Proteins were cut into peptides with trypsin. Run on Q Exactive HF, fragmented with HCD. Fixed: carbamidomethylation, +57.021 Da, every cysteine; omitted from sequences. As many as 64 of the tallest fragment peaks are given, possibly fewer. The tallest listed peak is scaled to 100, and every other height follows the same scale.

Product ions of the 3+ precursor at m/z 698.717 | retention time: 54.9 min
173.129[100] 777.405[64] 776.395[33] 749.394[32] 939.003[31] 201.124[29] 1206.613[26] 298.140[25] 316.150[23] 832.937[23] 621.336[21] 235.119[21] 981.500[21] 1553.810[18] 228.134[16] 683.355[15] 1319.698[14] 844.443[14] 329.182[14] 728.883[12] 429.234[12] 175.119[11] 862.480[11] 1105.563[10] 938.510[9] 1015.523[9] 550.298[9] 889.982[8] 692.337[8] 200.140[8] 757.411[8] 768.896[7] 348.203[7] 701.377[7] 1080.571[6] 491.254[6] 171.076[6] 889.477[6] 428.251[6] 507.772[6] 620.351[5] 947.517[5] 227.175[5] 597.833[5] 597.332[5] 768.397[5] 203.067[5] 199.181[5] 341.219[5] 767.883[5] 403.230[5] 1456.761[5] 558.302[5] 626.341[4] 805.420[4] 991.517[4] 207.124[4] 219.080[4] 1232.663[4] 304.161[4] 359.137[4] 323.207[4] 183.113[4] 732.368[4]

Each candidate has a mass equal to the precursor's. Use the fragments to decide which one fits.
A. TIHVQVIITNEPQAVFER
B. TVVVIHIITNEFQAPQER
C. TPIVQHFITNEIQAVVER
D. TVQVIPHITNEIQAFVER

D = TVQVIPHITNEIQAFVER. b and y ions matched in the spectrum: 5 for A, 4 for B, 3 for C and 20 for D.

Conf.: very high
Explained peaks:
173.129,a2
175.119,y1
183.113,b2-18
200.140,int. VQ-28
201.124,b2
207.124,int. PH-28
228.134,int. VQ
235.119,int. PH
304.161,y2
329.182,b3
341.219,int. QVI
348.203,int. IPH
403.230,y3
428.251,b4
550.298,y4
621.336,y5
692.337,int. PHITNE
728.883,y12^2
732.368,y6-17
749.394,y6
768.397,y13-18^2
768.896,y13-17^2
777.405,y13^2
862.480,y7
938.510,y16-18^2
939.003,y16-17^2
947.517,y16^2
991.517,y8
1105.563,y9
1206.613,y10
1232.663,b11
1319.698,y11
1456.761,y12
1553.810,y13
Probable second peptide in the scan: DSLLLWGDIVHSHAVQFR, 3+, precursor 698.37. Ions: b2 203.067, b3 316.150, b4 429.234, y5 620.351, y6 757.411, y7 844.443, y8 981.500, y9 1080.571